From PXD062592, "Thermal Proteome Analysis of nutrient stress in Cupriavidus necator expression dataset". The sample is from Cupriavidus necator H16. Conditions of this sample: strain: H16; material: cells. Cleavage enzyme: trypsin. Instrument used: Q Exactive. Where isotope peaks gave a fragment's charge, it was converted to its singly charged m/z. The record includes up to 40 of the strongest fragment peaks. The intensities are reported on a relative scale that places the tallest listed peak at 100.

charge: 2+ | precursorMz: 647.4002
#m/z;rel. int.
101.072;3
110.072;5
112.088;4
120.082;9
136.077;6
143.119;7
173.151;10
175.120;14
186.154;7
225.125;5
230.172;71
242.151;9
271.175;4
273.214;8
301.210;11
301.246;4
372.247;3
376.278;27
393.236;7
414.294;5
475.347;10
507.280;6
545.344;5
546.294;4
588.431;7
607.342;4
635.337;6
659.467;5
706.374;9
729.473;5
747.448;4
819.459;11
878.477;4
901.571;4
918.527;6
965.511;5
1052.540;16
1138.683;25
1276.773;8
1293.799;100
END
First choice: (+229.16)-YNQALVK(+229.16) - 0.99
Molecular formula: C54[13C]8H102N12[15N]2O15
Calculated monoisotopic mass: 1292.7858 Da
Intensity explained: 61%
Taxon: Cupriavidus necator
Order taken from the database: none
Explained peaks: 1293.799 = prec, 230.172 = tag ion, 376.278 = y1, 819.459 = b5, 475.347 = y2, 706.374 = b4, 393.236 = b1, 588.431 = y3, 635.337 = b3, 918.527 = b6, 136.077 = imm Y, 507.280 = b2, 659.467 = y4, 901.571 = y6, 607.342 = a3, 101.072 = imm Q